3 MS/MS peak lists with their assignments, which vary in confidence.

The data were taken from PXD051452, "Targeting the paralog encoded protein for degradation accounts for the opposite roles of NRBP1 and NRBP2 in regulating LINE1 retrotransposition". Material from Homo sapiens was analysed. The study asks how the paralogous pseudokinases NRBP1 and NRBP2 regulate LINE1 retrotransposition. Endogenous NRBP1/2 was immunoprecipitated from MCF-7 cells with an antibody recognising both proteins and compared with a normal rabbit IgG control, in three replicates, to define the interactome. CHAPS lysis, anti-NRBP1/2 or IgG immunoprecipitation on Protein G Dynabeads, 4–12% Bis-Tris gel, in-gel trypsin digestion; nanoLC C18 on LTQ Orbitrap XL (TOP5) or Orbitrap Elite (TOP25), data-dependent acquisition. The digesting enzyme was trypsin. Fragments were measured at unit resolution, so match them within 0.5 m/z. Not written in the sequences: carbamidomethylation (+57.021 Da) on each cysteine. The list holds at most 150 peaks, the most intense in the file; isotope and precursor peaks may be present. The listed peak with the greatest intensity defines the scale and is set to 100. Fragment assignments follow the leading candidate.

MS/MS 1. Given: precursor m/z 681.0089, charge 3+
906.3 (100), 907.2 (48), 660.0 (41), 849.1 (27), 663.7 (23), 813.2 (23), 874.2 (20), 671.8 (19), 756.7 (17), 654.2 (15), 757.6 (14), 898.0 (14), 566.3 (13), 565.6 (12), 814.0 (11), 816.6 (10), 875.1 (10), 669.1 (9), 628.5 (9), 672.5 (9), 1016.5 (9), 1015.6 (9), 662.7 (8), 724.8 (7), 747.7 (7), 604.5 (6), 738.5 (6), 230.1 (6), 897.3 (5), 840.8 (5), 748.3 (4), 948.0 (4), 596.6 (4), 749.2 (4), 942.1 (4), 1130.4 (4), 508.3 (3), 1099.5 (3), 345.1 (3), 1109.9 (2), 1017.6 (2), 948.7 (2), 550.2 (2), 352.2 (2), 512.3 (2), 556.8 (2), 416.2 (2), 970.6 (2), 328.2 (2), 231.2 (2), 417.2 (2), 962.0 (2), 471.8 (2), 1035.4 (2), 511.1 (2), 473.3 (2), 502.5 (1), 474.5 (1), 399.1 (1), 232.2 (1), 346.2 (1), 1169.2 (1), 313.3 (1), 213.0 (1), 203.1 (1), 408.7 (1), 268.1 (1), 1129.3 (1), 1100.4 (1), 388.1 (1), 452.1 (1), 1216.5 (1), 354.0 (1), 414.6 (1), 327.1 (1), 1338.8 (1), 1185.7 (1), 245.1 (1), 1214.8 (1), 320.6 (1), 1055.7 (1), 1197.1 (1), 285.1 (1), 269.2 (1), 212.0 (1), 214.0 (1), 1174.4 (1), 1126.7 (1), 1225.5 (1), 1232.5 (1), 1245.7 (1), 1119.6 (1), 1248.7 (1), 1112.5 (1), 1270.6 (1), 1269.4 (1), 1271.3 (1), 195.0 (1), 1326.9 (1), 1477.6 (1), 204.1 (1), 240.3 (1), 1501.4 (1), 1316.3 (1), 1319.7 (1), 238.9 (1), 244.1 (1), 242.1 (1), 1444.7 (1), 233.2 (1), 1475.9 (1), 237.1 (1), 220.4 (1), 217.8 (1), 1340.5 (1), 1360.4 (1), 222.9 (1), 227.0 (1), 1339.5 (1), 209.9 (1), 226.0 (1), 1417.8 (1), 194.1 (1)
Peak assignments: 566.3 y5; 352.2 y6(2+); 816.6 y7; 1099.5 y10; 550.2 y10(2+); 628.5 y11(2+); 756.7 y13(2+); 813.2 y14(2+); 849.1 y15(2+); 906.3 y16(2+); 230.1 b2; 345.1 b3; 738.5 b13(2+); 874.2 b16(2+); 948.0 b17(2+); 1100.4 y10 iso1
Sequence: TQDALQQ[+0.9840]RPSVLHNTGM[+15.9949]K
Confidence in the match: 0.50
Other contenders: TQDALQ[+0.9840]QRPSVLHNTGM[+15.9949]K [0.45]
Source protein: Nuclear receptor corepressor 2 (NCOR2, Q9Y618); Residues: 1864-1881; Taxon: Homo sapiens

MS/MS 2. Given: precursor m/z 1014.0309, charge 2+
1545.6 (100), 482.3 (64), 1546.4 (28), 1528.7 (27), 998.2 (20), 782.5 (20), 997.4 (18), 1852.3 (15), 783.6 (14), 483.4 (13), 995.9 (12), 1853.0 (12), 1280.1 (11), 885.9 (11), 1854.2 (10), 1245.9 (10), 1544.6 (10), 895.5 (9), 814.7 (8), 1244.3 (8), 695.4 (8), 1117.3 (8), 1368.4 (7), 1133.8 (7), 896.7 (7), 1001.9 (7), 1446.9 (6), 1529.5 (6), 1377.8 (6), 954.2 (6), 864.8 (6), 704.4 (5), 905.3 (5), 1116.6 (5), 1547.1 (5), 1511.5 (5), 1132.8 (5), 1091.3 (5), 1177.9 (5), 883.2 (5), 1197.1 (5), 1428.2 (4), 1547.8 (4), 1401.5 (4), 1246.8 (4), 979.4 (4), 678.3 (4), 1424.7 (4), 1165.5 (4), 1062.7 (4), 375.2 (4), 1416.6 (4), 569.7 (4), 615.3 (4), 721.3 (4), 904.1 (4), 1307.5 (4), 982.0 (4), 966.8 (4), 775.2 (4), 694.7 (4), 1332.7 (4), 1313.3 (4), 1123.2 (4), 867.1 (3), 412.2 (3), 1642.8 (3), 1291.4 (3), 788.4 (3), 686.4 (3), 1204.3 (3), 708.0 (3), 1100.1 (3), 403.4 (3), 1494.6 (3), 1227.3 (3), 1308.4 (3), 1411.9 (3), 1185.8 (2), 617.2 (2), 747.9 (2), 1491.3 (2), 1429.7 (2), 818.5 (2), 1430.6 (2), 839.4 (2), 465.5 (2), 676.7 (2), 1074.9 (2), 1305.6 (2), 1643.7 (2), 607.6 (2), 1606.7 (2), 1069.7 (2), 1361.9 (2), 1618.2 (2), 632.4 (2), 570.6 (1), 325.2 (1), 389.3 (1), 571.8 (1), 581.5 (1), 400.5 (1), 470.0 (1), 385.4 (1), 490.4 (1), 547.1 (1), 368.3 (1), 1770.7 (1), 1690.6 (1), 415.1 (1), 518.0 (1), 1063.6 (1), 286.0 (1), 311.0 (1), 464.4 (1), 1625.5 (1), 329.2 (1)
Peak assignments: 482.3 y4; 695.4 y6; 782.5 y7; 895.5 y8; 1377.8 y13; 721.3 b7; 1332.7 b13; 1545.6 b15; 1642.8 b16; 1853.0 b18; 678.3 y6-17; 704.4 b7-17; 1429.7 b14-17; 1528.7 b15-17; 483.4 y4 iso1; 896.7 y8 iso1; 1430.6 b14-17 iso1; 1529.5 b15-17 iso1; 1546.4 b15 iso1; 1643.7 b16 iso1; 1854.2 b18 iso1
Sequence: AN[+0.9840]DYANAVLQALSNVPPLR
Confidence in the match: 0.45
Other contenders: ANDYAN[+0.9840]AVLQALSNVPPLR [0.45]
Source protein: Ubiquitin carboxyl-terminal hydrolase 39 (USP39, Q53GS9); Residues: 232-250; Taxon: Homo sapiens

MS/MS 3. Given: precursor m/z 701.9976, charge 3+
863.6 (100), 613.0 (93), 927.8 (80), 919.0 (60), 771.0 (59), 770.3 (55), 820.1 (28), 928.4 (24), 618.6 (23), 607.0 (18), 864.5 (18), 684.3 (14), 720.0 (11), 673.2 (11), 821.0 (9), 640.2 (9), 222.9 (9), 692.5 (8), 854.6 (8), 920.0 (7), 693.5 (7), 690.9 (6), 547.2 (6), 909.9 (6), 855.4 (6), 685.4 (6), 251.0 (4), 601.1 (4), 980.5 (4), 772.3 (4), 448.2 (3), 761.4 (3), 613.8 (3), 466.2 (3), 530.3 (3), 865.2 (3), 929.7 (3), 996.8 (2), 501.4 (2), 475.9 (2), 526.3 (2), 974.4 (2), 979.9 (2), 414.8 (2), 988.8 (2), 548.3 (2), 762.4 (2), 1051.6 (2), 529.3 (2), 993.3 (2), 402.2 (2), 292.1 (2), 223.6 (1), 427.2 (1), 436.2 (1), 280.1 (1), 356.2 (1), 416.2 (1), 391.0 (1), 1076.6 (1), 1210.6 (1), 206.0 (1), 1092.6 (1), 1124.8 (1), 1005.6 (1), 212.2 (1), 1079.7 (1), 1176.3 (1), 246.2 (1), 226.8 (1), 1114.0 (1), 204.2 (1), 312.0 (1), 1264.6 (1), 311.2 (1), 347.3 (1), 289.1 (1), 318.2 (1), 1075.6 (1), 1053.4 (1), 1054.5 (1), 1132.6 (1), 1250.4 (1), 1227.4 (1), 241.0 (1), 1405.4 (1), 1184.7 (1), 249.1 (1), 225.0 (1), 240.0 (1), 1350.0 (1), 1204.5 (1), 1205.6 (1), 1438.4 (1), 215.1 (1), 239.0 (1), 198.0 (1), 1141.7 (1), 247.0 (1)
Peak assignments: 684.3 y6; 475.9 y8(2+); 526.3 y9(2+); 640.2 y11(2+); 720.0 y12(2+); 770.3 y13(2+); 820.1 y14(2+); 863.6 y15(2+); 927.8 y16(2+); 618.6 y16(3+); 673.2 y17(3+); 251.0 b2; 466.2 b4; 761.4 y13-18(2+); 854.6 y15-18(2+); 448.2 b4-18; 685.4 y6 iso1
Sequence: SYQSVTCQVTHEGHTVE[+14.0157]K
Confidence in the match: 0.60
Other contenders: SYQSVTCQVTHE[+14.0157]GHTVEK [0.15]